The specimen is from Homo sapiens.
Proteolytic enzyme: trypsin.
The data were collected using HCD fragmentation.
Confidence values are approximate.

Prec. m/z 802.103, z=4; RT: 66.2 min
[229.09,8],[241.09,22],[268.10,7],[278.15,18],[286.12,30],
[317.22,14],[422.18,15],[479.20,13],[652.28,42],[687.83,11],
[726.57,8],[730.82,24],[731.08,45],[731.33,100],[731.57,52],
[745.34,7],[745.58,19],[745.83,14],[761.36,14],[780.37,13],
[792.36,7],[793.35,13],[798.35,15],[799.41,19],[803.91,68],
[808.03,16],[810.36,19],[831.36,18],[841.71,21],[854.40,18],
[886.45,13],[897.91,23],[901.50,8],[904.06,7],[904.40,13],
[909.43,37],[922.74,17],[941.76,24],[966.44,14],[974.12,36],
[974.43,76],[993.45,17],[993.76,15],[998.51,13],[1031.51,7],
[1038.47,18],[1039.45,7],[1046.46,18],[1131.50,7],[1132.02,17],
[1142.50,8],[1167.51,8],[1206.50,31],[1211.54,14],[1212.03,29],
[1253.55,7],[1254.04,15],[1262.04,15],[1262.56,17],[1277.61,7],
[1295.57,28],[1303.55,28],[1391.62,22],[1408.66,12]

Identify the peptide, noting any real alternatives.
GGGGGPGGWTC[Carbamidomethyl]GLC[Carbamidomethyl]HSWFPERDEYVAHMK (0.99)

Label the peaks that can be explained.
* 974.43 = y8-H2O
* 974.12 = y24(3+)
* 286.12 = b5
* 1212.03 = y19(2+) iso1
* 941.76 = y23(3+)
* 897.91 = y14(2+)
* 841.71 = y20(3+)
* 1046.46 = y16(2+)
* 278.15 = y2
* 854.40 = y13(2+)
* 922.74 = y22(3+)
* 808.03 = y19(3+)
* 1254.04 = y20-NH3(2+) iso1
* 422.18 = b7-H2O
* 1262.04 = y20(2+)
* 761.36 = y12(2+)
* 1211.54 = y19(2+)
* 966.44 = y15(2+)
* 479.20 = b8-H2O
* 687.83 = y11(2+)
* 229.09 = b4
* 1131.50 = y18(2+)
* 1253.55 = y20-NH3(2+)
* 268.10 = b5-H2O
* 1277.61 = y10

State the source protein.
Zinc finger protein 687 (ZNF687, Q8N1G0), residues 955 to 983.